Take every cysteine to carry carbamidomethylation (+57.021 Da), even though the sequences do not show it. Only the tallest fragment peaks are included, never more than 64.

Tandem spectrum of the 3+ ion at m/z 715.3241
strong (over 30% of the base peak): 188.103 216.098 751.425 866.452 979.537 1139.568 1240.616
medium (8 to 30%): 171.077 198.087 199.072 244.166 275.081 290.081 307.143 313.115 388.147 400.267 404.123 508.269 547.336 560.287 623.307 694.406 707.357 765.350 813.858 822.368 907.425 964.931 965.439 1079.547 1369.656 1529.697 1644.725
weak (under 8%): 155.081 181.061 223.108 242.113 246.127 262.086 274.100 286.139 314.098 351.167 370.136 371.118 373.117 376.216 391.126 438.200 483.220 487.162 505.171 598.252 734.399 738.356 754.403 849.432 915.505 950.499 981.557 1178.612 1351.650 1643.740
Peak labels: 244.17 y2, 400.27 y3, 547.34 y4, 694.41 y5, 751.43 y6, 376.22 y6++, 866.45 y7, 979.54 y8, 1139.57 y9, 1240.62 y10, 1369.66 y11, 1529.70 y12, 765.35 y12++, 1643.74 y13, 822.37 y13++, 907.43 y15++, 964.93 y16++, 216.10 b2, 388.15 b4, 734.40 y6-NH3, 849.43 y7-NH3, 1351.65 y11-H2O, 813.86 y13-NH3++, 198.09 b2-H2O, 199.07 b2-NH3, 313.12 b3-H2O, 314.10 b3-NH3, 370.14 b4-H2O, 371.12 b4-NH3, 483.22 b5-H2O, 598.25 b6-NH3, 188.10 a2, 262.09 int TC, 275.08 int NC, 286.14 int DGI, 290.08 int CE, 373.12 int CET-H2O, 391.13 int CET, 404.12 int NCE, 505.17 int NCET, 508.27 int GFFR, 965.44 y16++ M+1
Possible peptides:
1. NTDGINCETCIDGFFRPK: near certain
Modified residues: only the fixed ones
Elemental formula: C90H138N26O31S2
Monoisotopic mass: 2142.9463 Da
Mass error: +2.0 ppm
Intensity explained: 80%
Stretches of unproven order: N1-T2, P17-K18

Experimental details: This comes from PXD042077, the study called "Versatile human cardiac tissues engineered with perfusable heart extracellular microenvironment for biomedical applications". Derived from Sus scrofa domesticus. Recorded for this sample: material: decellularized heart extracellular matrix hydrogel. Proteins were subjected to digestion with trypsin. The instrument in this experiment was Q Exactive HF; ions were fragmented by HCD.